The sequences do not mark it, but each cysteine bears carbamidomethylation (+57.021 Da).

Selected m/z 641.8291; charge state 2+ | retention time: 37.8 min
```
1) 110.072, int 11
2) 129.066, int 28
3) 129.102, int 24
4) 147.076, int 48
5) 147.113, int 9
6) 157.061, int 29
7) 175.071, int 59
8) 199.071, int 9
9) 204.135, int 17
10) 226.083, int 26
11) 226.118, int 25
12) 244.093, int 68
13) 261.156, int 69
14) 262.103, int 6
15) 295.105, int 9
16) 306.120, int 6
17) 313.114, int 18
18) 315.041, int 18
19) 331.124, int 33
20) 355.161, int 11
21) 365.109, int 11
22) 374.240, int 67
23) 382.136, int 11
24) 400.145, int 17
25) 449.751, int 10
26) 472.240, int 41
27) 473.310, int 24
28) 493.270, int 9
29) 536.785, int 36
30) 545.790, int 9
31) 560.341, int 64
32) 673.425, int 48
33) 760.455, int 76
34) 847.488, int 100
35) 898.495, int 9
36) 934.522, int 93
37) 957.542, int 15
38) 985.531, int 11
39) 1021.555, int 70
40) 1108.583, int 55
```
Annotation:
y1-18 129.102
a2 147.076
y1 147.113
b2-18 157.061
b2 175.071
y2 204.135
b3-18 244.093
y3 261.156
b3 262.103
b4-18 331.124
y4 374.240
y5 473.310
y12-18(2+) 545.790
y6 560.341
y7 673.425
y8 760.455
y9 847.488
y10 934.522
y11 1021.555
y12 1108.583
Proposed peptide: SSSSSSSLSVLGGK
Match probability: 0.99
Calculated monoisotopic mass: 1281.6412 Da
Precursor error: +1.9 ppm
Taxon: Homo sapiens
Neutral mass: 1281.644 Da

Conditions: Species: Homo sapiens. The spectra were recorded with HCD fragmentation.